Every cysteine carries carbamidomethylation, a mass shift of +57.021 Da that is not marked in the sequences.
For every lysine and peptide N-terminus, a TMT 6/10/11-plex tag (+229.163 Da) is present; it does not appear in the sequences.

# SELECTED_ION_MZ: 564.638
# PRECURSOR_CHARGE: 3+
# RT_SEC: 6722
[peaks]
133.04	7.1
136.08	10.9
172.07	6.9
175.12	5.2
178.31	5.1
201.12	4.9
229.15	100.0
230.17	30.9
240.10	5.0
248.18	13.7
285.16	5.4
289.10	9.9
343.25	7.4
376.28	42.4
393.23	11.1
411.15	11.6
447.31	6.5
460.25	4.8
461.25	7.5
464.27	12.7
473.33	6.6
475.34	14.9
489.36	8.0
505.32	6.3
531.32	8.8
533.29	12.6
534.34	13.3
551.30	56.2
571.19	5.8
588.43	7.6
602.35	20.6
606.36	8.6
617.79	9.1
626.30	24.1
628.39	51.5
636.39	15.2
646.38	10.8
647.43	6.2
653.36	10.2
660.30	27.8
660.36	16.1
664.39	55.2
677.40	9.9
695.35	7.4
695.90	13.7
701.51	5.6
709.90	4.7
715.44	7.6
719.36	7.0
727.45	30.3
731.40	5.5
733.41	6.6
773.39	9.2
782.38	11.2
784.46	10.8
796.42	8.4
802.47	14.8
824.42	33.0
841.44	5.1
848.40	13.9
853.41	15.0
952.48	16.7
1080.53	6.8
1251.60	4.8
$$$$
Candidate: YASICQQNGIVPI
Certainty: 50%
Other possibilities: YASICQQNGLVPI, probability 50%
I/L variants: identical fragment masses.
Neutral mass: 1690.892 Da
Peak labels, assuming the first:
229.15 → y2
393.23 → b1
464.27 → b2
551.30 → b3
664.39 → b4
824.42 → b5
952.48 → b6
1080.53 → b7
1251.60 → b9
533.29 → b3-18
646.38 → b4-18
636.39 → a4
796.42 → a5
285.16 → internal NGI
133.04 → imm C(cam)
136.08 → imm Y
230.17 → cleaved tag

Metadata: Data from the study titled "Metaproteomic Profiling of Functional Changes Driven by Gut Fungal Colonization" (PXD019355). This sample is of Mus musculus origin. Sample details: material: jejunal tissue. The enzyme used for digestion was trypsin. Instrument and fragmentation method: Orbitrap Fusion Lumos, HCD.